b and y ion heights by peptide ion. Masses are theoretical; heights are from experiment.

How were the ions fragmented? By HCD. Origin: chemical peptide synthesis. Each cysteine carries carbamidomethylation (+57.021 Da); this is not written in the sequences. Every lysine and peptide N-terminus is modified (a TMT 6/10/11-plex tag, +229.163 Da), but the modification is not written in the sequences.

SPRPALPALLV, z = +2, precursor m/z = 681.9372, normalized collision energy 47
118.086 [8] = y1
231.170 [29] = y2
317.202 [54] = b1
369.727 [32] = b5(2+)
426.269 [29] = b6(2+)
474.795 [100] = b7(2+)
510.314 [88] = b8(2+)
512.344 [5] = y5
566.856 [15] = b9(2+)
570.356 [19] = b3
623.398 [2] = b10(2+)
667.409 [7] = b4
738.446 [14] = b5
851.530 [18] = b6
948.583 [16] = b7
1019.620 [33] = b8
1046.672 [7] = y10
1132.704 [6] = b9

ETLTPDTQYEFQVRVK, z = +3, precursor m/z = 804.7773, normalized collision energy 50
359.213 [100] = b1
376.276 [44] = y1
460.260 [84] = b2
475.344 [22] = y2
503.324 [2] = y6(2+)
573.345 [42] = b3
631.445 [2] = y3
674.392 [38] = b4
886.472 [10] = b6
1005.641 [4] = y6

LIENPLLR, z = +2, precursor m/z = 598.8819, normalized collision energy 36
175.119 [60] = y1
288.203 [5] = y2
343.254 [32] = b1
456.338 [18] = b2
498.340 [14] = y4
585.381 [30] = b3
612.383 [28] = y5
699.424 [100] = b4
741.425 [16] = y6
796.477 [9] = b5
854.509 [33] = y7
909.561 [25] = b6
1022.645 [14] = b7

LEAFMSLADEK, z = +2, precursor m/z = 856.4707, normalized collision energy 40
343.254 [53] = b1
376.276 [58] = y1
472.297 [100] = b2
505.318 [84] = y2
543.334 [67] = b3
620.345 [21] = y3
690.402 [66] = b4
691.382 [37] = y4
804.466 [9] = y5
821.443 [28] = b5
891.498 [19] = y6
908.475 [28] = b6
1021.559 [9] = b7
1022.539 [11] = y7
1092.596 [8] = b8
1169.607 [8] = y8
1207.623 [11] = b9
1240.645 [5] = y9
1369.687 [4] = y10

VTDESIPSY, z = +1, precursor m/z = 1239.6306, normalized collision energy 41
182.081 [1] = y1
269.113 [4] = y2
329.239 [32] = b1
366.166 [2] = y3
430.286 [11] = b2
545.313 [100] = b3
674.356 [61] = b4
761.388 [23] = b5

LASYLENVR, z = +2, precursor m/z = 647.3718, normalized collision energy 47
175.119 [100] = y1
274.187 [18] = y2
343.254 [53] = b1
388.230 [35] = y3
414.291 [47] = b2
501.323 [97] = b3
517.273 [8] = y4
630.357 [7] = y5
664.387 [84] = b4
777.471 [32] = b5
793.420 [5] = y6
880.452 [9] = y7
906.513 [17] = b6
951.489 [16] = y8
1020.556 [5] = b7

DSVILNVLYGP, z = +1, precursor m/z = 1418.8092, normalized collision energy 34
116.071 [1] = y1
173.092 [2] = y2
336.155 [1] = y3
345.197 [12] = b1
432.229 [22] = b2
531.298 [72] = b3
644.382 [81] = b4
757.466 [56] = b5
871.509 [100] = b6
970.577 [67] = b7
1083.661 [33] = b8
1246.724 [7] = b9
1303.746 [3] = b10

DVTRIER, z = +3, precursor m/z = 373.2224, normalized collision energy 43
175.119 [100] = y1
287.177 [5] = y4(2+)
304.162 [22] = y2
337.701 [4] = y5(2+)
345.197 [97] = b1
351.211 [15] = b4(2+)
387.235 [15] = y6(2+)
417.246 [27] = y3
444.266 [24] = b2
472.274 [4] = b6(2+)
545.313 [7] = b3

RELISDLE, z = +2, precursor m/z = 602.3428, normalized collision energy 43
148.060 [13] = y1
261.145 [6] = y2
371.245 [6] = b4(2+)
386.271 [7] = b1
414.761 [11] = b5(2+)
472.274 [100] = b6(2+)
515.314 [4] = b2
528.816 [2] = b7(2+)
628.398 [4] = b3
741.482 [3] = b4
943.541 [12] = b6

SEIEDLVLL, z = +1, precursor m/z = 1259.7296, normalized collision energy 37
317.202 [8] = b1
446.245 [34] = b2
559.329 [12] = b3
688.371 [11] = b4
803.398 [100] = b5
916.482 [24] = b6
1015.551 [10] = b7
1128.635 [1] = b8

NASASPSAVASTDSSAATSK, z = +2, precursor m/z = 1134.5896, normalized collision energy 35
344.213 [36] = b1
376.276 [33] = y1
415.250 [34] = b2
463.308 [43] = y2
502.282 [45] = b3
564.355 [37] = y3
573.319 [71] = b4
635.393 [32] = y4
660.351 [100] = b5
706.430 [15] = y5
793.462 [12] = y6
844.436 [18] = b7
880.494 [65] = y7
915.473 [42] = b8
995.521 [19] = y8
1014.542 [42] = b9
1085.579 [28] = b10
1096.568 [23] = y9
1172.611 [8] = b11
1183.600 [37] = y10
1254.637 [61] = y11
1273.659 [6] = b12
1353.706 [22] = y12
1388.686 [33] = b13
1424.743 [11] = y13
1511.775 [9] = y14
1608.828 [63] = y15
1633.787 [7] = b16
1695.860 [19] = y16
1704.824 [11] = b17
1766.897 [10] = y17
1853.929 [9] = y18
1924.966 [7] = y19

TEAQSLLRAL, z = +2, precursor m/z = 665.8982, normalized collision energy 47
132.102 [19] = y1
203.139 [9] = y2
331.218 [36] = b1
359.240 [21] = y3
460.260 [82] = b2
472.324 [14] = y4
531.298 [79] = b3
564.832 [4] = b8(2+)
585.408 [8] = y5
659.356 [93] = b4
672.440 [11] = y6
746.388 [100] = b5
800.499 [3] = y7
859.472 [22] = b6
871.536 [23] = y8
972.556 [11] = b7
1000.579 [8] = y9

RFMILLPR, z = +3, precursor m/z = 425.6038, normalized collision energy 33
175.119 [39] = y1
193.132 [1] = y3(2+)
193.639 [33] = b1(2+)
249.674 [2] = y4(2+)
267.173 [11] = b2(2+)
272.172 [49] = y2
306.216 [1] = y5(2+)
332.694 [20] = b3(2+)
385.256 [49] = y3
389.236 [26] = b4(2+)
445.778 [96] = b5(2+)
498.340 [100] = y4
502.320 [76] = b6(2+)
550.846 [5] = b7(2+)
611.424 [32] = y5
664.380 [3] = b3
742.464 [8] = y6
777.464 [6] = b4
889.533 [8] = y7
890.548 [14] = b5
1003.632 [2] = b6

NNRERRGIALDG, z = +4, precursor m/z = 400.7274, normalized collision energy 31
191.066 [20] = y2
307.682 [6] = b3(2+)
344.213 [3] = b1
371.546 [12] = b7(3+)
372.204 [7] = b4(2+)
409.241 [31] = b8(3+)
429.251 [3] = y8(2+)
432.920 [100] = b9(3+)
458.256 [3] = b2
470.614 [35] = b10(3+)
508.957 [31] = b11(3+)
528.305 [7] = b6(2+)
556.815 [3] = b7(2+)
613.357 [9] = b8(2+)
614.357 [6] = b3
648.876 [11] = b9(2+)